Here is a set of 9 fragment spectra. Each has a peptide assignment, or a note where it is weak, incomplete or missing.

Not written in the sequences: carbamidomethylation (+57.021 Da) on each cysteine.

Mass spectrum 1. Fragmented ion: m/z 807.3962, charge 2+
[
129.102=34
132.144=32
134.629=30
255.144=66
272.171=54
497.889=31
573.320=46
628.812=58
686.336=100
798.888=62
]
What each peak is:
272.171,y2
573.320,y5
628.812,y10²⁺
686.336,y11²⁺
255.144,y2-NH3
798.888,precursor-NH3²⁺
Hits:
#1 IEDRNHFEAMVPR, highly likely, 90%
Modified residues: none
Error: -0.1 ppm
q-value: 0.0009

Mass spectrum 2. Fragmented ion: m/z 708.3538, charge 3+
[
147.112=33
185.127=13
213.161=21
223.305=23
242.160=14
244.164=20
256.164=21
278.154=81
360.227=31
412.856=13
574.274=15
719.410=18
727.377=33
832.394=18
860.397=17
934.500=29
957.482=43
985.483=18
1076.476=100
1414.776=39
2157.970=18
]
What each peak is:
147.112,y1
278.154,y2
719.410,y6
934.500,y8
860.397,b7
1076.476,b9
832.394,a7
185.127,int(LA)
Hits:
#1 TLREMNDTDLSQKLAEMK, highly likely, 90%
Modified residues: none
Error: -0.1 ppm
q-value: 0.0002

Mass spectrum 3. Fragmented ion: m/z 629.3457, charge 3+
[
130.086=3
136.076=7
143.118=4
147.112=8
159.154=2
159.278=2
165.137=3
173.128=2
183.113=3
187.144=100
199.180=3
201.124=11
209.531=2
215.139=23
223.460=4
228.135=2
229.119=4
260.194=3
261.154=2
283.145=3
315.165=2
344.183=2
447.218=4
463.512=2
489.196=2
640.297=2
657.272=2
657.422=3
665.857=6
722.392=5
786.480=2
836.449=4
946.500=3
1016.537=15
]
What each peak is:
147.112,y1
447.218,y4
1016.537,y9
665.857,y12²⁺
722.392,y13²⁺
836.449,y15²⁺
215.139,b2
344.183,b3
130.086,y1-NH3
187.144,a2
173.128,int(SI-CO)
183.113,int(SI-H2O)
201.124,int(SI)
228.135,int(LN)
229.119,int(EV)
315.165,int(LNS)
Hits:
#1 TIEVLNSIAQKIEGNEK, highly likely, 90%
Modified residues: none
Error: -0.2 ppm
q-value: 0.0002

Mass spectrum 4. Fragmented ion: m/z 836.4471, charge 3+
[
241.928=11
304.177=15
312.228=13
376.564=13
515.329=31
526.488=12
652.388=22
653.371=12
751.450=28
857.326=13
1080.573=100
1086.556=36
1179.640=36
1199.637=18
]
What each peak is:
515.329,y5
652.388,y6
751.450,y7
1080.573,y10
1179.640,y11
304.177,b2
1086.556,b10
1199.637,b11
Hits:
#1 FRPDSLIEGAIEVAEEVHAGLVR, highly likely, 90%
Modified residues: none
Error: +0.6 ppm
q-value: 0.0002

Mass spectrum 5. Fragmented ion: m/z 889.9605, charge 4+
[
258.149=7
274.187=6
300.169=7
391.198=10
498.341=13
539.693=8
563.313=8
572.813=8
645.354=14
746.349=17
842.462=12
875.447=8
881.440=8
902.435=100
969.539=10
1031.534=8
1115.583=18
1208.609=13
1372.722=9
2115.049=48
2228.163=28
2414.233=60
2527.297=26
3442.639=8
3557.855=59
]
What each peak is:
498.341,y4
969.539,y9
563.313,y10²⁺
2115.049,y18
2228.163,y19
2414.233,y20
2527.297,y21
746.349,b6
902.435,b8
300.169,int(IW)
Hits:
#1 RIETMDGVKIWIDDETWLMVRPSGTEPLIR, highly likely, 90%
Modified residues: none
Error: -2.5 ppm
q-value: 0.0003

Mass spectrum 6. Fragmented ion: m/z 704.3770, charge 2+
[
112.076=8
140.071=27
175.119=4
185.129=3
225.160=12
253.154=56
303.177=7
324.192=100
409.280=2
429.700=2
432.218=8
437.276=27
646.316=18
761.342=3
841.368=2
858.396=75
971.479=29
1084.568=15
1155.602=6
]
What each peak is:
175.119,y1
1155.602,y9
140.071,b1
253.154,b2
112.076,a1
225.160,a2
Hits:
#1 (ac)-PLTKIGDM(ox)YRR, highly likely, 90%
Modified residues: acetylation on the N-terminus and oxidation on M8
Error: +3.9 ppm
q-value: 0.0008

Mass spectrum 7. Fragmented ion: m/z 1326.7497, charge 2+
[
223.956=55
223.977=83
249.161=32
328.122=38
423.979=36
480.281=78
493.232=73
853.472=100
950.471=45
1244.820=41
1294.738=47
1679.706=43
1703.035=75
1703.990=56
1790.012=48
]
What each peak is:
480.281,y4
853.472,y7
1294.738,y11
1703.035,y15
1790.012,y16
493.232,b4
950.471,b8
Hits:
#1 LESYIEKSPVLVTLLNPYIGYLK, highly likely, 90%
Modified residues: none
Error: +0.8 ppm
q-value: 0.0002

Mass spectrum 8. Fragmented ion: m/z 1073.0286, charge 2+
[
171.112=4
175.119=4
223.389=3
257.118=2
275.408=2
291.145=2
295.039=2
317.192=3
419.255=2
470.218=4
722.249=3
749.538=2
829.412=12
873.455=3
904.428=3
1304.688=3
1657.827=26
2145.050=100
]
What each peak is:
175.119,y1
317.192,y3
1657.827,y14
829.412,y14²⁺
171.112,b2
470.218,b5-H2O
2145.050,precursor
Hits:
#1 VAETSPQEQKEVEEMIAAR, about even, 60%

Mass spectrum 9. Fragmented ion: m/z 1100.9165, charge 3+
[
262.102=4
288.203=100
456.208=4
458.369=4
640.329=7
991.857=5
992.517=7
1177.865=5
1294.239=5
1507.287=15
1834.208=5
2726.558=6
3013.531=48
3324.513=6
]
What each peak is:
288.203,y2
991.857,y26³⁺
3013.531,b27
1507.287,b27²⁺
Hits:
#1 VLDGHDVYRSDNLIVALVVVESQYGRDLR, about even, 60%

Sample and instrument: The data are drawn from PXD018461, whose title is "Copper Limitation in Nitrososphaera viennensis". Sample source (organism): Nitrososphaera viennensis EN76. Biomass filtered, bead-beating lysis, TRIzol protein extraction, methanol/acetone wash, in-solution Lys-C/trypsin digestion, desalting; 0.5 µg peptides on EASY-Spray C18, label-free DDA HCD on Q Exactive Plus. Digestion enzyme: trypsin. The data come from Q Exactive Plus. The peak lists were processed by MaxQuant, which moves fragments of known charge to their 1+ m/z.